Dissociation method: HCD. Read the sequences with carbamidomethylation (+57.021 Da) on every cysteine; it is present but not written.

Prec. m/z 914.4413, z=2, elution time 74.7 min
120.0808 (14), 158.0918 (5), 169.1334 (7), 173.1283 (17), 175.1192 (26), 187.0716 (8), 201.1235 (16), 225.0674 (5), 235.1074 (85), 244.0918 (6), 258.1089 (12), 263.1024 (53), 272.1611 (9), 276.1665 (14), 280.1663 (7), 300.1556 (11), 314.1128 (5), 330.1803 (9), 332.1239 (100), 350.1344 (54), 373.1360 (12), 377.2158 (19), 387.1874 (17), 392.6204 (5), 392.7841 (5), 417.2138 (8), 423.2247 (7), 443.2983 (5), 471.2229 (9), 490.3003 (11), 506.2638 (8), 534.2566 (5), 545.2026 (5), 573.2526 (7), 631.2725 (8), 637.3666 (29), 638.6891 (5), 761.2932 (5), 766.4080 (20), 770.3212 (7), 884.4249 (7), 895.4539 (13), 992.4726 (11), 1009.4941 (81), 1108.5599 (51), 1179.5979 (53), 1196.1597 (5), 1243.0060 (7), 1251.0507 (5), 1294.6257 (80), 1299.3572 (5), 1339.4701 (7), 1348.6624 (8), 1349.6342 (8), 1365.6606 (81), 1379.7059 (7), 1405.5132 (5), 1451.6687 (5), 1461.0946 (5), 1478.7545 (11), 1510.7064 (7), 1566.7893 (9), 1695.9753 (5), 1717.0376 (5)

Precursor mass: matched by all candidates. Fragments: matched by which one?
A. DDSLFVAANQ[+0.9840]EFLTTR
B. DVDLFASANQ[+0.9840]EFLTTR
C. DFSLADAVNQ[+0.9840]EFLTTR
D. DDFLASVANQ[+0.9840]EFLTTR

C, which is DFSLADAVNQ[+0.9840]EFLTTR. Match counts for b and y ions: 9 for A, 9 for B, 17 for C and 10 for D.

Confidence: 0.98
Assigned peaks: 332.1239: b3-H2O, 235.1074: a2, 1009.4941: y8, 1365.6606: y12, 1294.6257: y11, 350.1344: b3, 1179.5979: y10, 263.1024: b2, 1108.5599: y9, 637.3666: y5, 175.1192: y1, 766.4080: y6, 377.2158: y3, 387.1874: internal SLAD, 173.1283: internal SL-CO, 201.1235: internal SL, 120.0808: Imm-F, 276.1665: y2, 895.4539: y7, 373.1360: internal NQ[+0.9840]E, 258.1089: internal ADA, 1478.7545: y13, 490.3003: y4, 300.1556: internal LAD, 992.4726: y8-NH3, 272.1611: internal SLA, 631.2725: b6-H2O, 506.2638: a5, 187.0716: internal AD, 244.0918: internal NQ[+0.9840], 158.0918: y1-NH3, 534.2566: b5, 1451.6687: b13